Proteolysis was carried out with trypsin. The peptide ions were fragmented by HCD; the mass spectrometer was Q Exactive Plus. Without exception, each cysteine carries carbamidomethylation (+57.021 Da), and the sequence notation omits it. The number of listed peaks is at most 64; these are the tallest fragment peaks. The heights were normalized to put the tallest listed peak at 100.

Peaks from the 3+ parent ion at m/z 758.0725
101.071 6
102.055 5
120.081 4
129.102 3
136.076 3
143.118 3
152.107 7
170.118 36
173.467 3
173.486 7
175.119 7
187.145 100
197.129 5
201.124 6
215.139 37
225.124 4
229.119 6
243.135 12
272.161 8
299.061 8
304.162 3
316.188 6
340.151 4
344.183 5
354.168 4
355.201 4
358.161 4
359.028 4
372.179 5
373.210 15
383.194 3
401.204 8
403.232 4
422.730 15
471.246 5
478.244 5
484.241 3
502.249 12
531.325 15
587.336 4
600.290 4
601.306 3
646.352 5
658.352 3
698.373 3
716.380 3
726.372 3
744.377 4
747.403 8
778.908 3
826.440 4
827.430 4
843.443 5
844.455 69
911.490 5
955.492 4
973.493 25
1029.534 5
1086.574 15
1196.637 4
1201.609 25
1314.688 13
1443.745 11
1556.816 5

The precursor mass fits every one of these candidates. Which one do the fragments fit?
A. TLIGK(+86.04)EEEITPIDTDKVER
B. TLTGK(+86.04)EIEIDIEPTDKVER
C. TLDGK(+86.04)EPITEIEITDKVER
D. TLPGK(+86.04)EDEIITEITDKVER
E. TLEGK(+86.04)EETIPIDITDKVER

The peptide is TLTGK(+86.04)EIEIDIEPTDKVER (B).

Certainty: 0.90
Peak labels: 175.12 y1 +R; 304.16 y2 +E; 403.23 y3 +V; 531.33 y4 +K; 646.35 y5 +D; 747.40 y6 +T; 844.46 y7 +P; 422.73 y7^2+; 973.49 y8 +E; 1086.57 y9 +I; 1201.61 y10 +D; 601.31 y10^2+; 1314.69 y11 +I; 1443.75 y12 +E; 1556.82 y13 +I; 778.91 y13^2+; 843.44 y14^2+ +E; 1029.53 y17^2+ +TGK(+86.04); 215.14 b2 +TL; 316.19 b3 +T; 373.21 b4 +G; 587.34 b5 +K(+86.04); 716.38 b6 +E; 826.44 y7-18; 827.43 y7-17; 955.49 y8-18; 478.24 y8-18^2+; 197.13 b2-18; 355.20 b4-18; 698.37 b6-18; 471.25 b8-17^2+; 187.15 a2; 201.12 internal ID-28; 225.12 internal EI-18; 229.12 internal ID; 243.14 internal EI; 272.16 internal GK(+86.04); 340.15 internal EID-18; 344.18 internal K(+86.04)E; 354.17 internal EIE-18; 358.16 internal EID; 372.18 internal EIE; 383.19 internal GK(+86.04)E-18; 401.20 internal GK(+86.04)E; 502.25 internal TGK(+86.04)E; 102.06 imm E